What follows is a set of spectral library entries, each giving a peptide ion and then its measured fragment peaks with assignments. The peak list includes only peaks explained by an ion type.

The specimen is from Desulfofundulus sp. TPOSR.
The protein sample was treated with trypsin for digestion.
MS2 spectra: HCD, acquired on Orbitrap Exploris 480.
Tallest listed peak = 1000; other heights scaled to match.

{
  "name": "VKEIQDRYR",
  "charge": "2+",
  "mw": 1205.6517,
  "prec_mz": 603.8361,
  "peaks": [[112.087,73,"Imm-R-NH3"],[157.110,27,"y1-H2O"],[175.120,279,"y1"],[228.171,196,"b2"],[338.183,173,"y2"],[339.206,31,"b3-H2O"],[357.216,196,"b3"],[425.732,406,"y6 2+"],[470.299,51,"b4"],[477.257,106,"y3-NH3"],[481.249,64,"y7-H2O 2+"],[486.221,35,"internal-EIQD"],[490.250,234,"y7 2+"],[494.285,663,"y3"],[545.788,311,"y8-NH3 2+"],[554.302,330,"y8 2+"],[592.290,70,"y4-NH3"],[594.830,403,"prec-H2O 2+"],[595.324,1000,"prec-NH3 2+"],[609.308,42,"y4"],[713.385,374,"b6"],[719.365,39,"y5-H2O"],[720.345,211,"y5-NH3"],[737.368,40,"y5"],[833.428,216,"y6-NH3"],[850.455,102,"y6"],[869.491,106,"b7"],[961.486,88,"y7-H2O"],[962.472,532,"y7-NH3"],[979.498,141,"y7"],[1032.551,108,"b8"],[1090.577,51,"y8-NH3"]]
}
Estimated confidence: 0.99